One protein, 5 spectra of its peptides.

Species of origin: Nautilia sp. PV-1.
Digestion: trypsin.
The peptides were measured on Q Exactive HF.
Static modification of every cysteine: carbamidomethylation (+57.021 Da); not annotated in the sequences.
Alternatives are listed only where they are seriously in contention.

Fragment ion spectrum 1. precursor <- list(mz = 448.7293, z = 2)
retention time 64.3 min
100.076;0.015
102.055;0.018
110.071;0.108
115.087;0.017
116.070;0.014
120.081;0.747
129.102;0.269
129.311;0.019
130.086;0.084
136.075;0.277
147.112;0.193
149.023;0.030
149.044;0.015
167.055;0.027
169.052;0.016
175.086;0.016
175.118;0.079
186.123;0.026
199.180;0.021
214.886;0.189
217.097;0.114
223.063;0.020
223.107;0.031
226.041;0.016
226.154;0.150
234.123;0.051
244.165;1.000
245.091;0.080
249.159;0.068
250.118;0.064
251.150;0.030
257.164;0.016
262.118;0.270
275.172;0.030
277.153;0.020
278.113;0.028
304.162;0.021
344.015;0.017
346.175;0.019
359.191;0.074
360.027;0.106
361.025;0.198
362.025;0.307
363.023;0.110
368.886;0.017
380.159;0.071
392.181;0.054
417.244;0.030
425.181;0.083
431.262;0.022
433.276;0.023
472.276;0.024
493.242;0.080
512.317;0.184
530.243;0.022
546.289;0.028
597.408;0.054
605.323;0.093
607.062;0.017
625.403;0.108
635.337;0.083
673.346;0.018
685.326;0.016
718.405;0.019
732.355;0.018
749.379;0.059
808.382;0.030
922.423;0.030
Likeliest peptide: FNYIDPK
Match probability: 0.99
Explained peaks: 244.165 = y2, 120.081 = immonium F, 136.075 = immonium Y, 262.118 = b2, 129.102 = y1-H2O, 147.112 = y1, 226.154 = y2-H2O, 130.086 = y1-NH3, 635.337 = y5, 425.181 = b3, 245.091 = b2-NH3, 359.191 = y3, 249.159 = internal YI-CO, 250.118 = internal NY-CO, 749.379 = y6, 392.181 = internal YID, 234.123 = a2, 278.113 = internal NY, 472.276 = y4, 277.153 = internal YI, 732.355 = y6-NH3

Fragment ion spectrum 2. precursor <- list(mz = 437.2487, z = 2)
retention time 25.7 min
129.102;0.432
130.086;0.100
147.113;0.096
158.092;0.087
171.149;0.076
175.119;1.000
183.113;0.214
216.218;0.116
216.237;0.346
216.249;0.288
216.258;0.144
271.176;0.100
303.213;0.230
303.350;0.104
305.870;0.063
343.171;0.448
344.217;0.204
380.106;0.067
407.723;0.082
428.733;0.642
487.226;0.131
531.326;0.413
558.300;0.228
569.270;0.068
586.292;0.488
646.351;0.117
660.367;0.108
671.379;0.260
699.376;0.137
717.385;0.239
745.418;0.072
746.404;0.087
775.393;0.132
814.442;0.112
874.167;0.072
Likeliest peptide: RADGSVIR
Match probability: 0.99
Explained peaks: 175.119 = y1, 428.733 = p-NH3++, 586.292 = b6, 343.171 = b3, 531.326 = y5, 671.379 = a7, 717.385 = y7, 558.300 = a6, 699.376 = b7, 487.226 = b5, 646.351 = y6, 271.176 = y2-NH3, 158.092 = y1-NH3, 569.270 = b6-NH3

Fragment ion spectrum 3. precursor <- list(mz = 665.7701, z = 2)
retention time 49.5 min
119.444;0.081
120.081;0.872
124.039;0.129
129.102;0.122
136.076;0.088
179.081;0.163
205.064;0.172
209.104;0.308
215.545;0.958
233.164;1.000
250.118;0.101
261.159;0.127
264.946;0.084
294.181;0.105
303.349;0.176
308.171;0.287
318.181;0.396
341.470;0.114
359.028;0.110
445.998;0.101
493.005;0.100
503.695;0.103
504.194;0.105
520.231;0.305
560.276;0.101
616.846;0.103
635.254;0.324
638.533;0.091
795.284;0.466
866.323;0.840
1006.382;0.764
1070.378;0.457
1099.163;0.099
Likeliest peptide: FLGM(ox)ACDCNAR
Match probability: 0.99
Explained peaks: 233.164 = a2, 120.081 = immonium F, 866.323 = y7, 1006.382 = y9-CH4SO, 795.284 = y6, 1070.378 = y9, 318.181 = b3, 635.254 = y5, 520.231 = y4, 205.064 = internal GM(ox), 261.159 = b2

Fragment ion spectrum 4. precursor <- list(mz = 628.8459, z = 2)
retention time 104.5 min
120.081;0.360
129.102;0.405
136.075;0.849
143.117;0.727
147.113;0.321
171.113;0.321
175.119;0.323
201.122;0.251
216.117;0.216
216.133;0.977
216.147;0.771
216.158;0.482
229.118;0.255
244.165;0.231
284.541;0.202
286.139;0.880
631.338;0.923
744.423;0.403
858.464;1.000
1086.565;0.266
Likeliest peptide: GLDLNINVSSPK
Match probability: 0.99
Explained peaks: 858.464 = y8, 631.338 = y6, 286.139 = b3, 143.117 = a2, 129.102 = y1-H2O, 744.423 = y7, 147.113 = y1, 171.113 = b2, 1086.565 = y10, 229.118 = internal LD, 201.122 = internal LD-CO, 244.165 = y2

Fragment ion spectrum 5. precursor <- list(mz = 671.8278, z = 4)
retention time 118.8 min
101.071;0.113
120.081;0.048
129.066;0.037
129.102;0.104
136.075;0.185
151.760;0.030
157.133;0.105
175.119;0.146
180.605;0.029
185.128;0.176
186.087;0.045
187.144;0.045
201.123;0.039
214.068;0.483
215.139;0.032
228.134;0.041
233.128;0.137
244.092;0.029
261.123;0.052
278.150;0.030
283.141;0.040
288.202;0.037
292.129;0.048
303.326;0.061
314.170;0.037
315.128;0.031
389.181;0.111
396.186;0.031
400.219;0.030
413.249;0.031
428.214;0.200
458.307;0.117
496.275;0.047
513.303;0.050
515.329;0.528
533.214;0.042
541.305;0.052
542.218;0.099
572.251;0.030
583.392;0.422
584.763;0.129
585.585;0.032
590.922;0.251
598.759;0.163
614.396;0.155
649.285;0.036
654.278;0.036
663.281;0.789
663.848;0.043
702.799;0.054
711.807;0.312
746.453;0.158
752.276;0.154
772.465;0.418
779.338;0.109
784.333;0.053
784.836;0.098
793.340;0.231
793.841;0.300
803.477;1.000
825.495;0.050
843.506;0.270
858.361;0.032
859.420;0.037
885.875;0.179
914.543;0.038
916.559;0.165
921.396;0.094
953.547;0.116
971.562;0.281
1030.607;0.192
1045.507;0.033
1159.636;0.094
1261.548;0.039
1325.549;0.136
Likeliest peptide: M(ox)ESHNHPSFIEPYQGAATGVGGILR
Match probability: 0.99
Explained peaks: 663.281 = b11++, 515.329 = y5, 772.465 = y8, 711.807 = b12++, 793.841 = b13++ isotope, 971.562 = y11, 843.506 = y9, 590.922 = b15+++, 793.340 = b13++, 136.075 = immonium Y, 885.875 = b15++, 598.759 = b10++, 614.396 = y6, 752.276 = b6, 175.119 = y1, 233.128 = internal PY-CO, 1325.549 = b11, 458.307 = y4, 953.547 = y11-H2O, 101.071 = immonium Q, 389.181 = internal PYQ, 542.218 = b9++, 784.836 = b13-H2O++ isotope, 921.396 = b16++, 702.799 = b12-H2O++, 784.333 = b13-H2O++, 261.123 = internal PY, 541.305 = y12-H2O++, 825.495 = y9-H2O, 292.129 = internal YQ, 120.081 = immonium F, 186.087 = internal QG, 533.214 = b9-H2O++, 228.134 = internal GGI, 914.543 = y10, 129.066 = internal GA, 288.202 = y2, 654.278 = b11-H2O++, 413.249 = y9-H2O++

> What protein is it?
Phosphoribosylformylglycinamidine synthase subunit PurL (purL, B9L956, Nautilia profundicola).

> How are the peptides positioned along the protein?
MESHNHPSFIEPYQGAATGVGGILR (93-117), RADGSVIR (441-448), FLGMACDCNAR (455-465), FNYIDPK (466-472), GLDLNINVSSPK (647-658).

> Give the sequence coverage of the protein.
The sequence coverage is 63 of 731 residues, equal to 9%.